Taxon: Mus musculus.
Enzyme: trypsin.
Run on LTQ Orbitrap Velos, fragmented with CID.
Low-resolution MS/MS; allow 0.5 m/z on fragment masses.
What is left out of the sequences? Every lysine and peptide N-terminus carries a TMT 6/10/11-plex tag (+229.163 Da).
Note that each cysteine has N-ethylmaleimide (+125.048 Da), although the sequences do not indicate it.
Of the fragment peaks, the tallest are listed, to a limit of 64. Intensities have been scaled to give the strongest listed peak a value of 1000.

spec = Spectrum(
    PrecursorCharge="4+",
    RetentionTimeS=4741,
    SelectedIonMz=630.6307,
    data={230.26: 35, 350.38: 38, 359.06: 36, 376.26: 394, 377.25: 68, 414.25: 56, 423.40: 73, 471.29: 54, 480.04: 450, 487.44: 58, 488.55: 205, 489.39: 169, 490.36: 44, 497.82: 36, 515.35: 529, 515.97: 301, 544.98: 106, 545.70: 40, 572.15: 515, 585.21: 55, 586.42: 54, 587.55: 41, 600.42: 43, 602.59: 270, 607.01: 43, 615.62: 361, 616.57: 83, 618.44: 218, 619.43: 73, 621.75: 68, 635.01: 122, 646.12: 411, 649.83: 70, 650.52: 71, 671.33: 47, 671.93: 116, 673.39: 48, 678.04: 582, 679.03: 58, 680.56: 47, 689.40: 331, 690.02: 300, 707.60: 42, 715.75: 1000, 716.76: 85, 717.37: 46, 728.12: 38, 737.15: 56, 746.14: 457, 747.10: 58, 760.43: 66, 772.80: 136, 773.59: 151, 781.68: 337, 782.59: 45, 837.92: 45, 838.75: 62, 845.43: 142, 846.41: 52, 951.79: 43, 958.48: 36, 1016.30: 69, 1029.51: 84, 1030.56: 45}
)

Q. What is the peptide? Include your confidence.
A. SLGETQLALSSDLKELK
Estimated confidence: secure, 99%

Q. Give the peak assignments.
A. 376.26 y1 | 377.25 y1 13C | 487.44 b3 | 488.55 y4^2+ | 489.39 y2 | 490.36 y2 13C | 515.35 b8^2+ | 544.98 y5^2+ | 572.15 b9^2+ | 600.42 y3-18 | 602.59 y6^2+ | 615.62 b10^2+ | 618.44 y3 | 619.43 y3 13C | 646.12 y7^2+ | 689.40 y8^2+ | 717.37 b5 | 746.14 y9^2+ | 772.80 b13^2+ or y10-18^2+ | 781.68 y10^2+ | 837.92 y11^2+ | 845.43 b6 | 846.41 b6 13C | 958.48 b7 | 1029.51 b8 | 1030.56 b8 13C

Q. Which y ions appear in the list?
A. y1, y2, y3, y4, y5, y6, y7, y8, y9, y10 and y11.

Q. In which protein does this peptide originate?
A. Cytoskeleton-associated protein 4 (Ckap4, Q8BMK4), residues 450 to 466.

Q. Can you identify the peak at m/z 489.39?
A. m/z 489.39 corresponds to y2, i.e. the last 2 residues (LK), charge 1+.